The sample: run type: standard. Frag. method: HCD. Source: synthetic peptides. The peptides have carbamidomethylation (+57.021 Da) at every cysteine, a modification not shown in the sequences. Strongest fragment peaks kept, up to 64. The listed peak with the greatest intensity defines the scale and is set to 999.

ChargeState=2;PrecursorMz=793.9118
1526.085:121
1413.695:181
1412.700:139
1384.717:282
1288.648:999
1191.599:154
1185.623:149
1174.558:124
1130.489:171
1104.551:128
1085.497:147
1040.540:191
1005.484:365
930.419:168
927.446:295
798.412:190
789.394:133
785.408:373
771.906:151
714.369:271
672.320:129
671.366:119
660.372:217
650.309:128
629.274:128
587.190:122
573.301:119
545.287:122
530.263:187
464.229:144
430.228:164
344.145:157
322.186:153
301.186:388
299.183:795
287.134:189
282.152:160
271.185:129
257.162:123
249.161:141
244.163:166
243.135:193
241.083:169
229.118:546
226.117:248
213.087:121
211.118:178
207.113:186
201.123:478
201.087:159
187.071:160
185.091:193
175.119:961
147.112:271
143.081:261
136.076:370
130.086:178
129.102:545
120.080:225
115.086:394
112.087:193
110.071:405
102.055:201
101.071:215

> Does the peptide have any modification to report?
No reportable modification.

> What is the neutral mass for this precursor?
1585.809 Da [(m/z − 1.00728) × 2].

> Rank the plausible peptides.
AARPSVSEELTAAER
Posterior probability: 99%

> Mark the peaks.
1288.65 -> y(12), 175.12 -> y(1), 299.18 -> b(3), 115.09 -> a(2), 785.41 -> precursor-NH3²⁺, 1005.48 -> y(9), 927.45 -> b(9), 714.37 -> y(13)-NH3²⁺, 143.08 -> b(2), 660.37 -> y(6), 102.06 -> immonium E, 243.14 -> internal-EL, 185.09 -> internal-PS, 112.09 -> immonium R-NH3, 1040.54 -> b(10), 798.41 -> b(8), 287.13 -> y(2)-NH3, 530.26 -> y(5)-NH3, 1413.70 -> b(14) iso1, 282.15 -> b(3)-NH3, 201.09 -> internal-AE, 1191.60 -> y(11), 464.23 -> b(9)²⁺, 1412.70 -> b(14), 271.19 -> a(3), 1104.55 -> y(10), 629.27 -> internal-PSVSEE, 1174.56 -> y(11)-NH3

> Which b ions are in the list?
b2, b3, b8, b9, b10 and b14.

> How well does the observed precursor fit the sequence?
The calculated m/z is 793.9103, so the error is +1.9 ppm.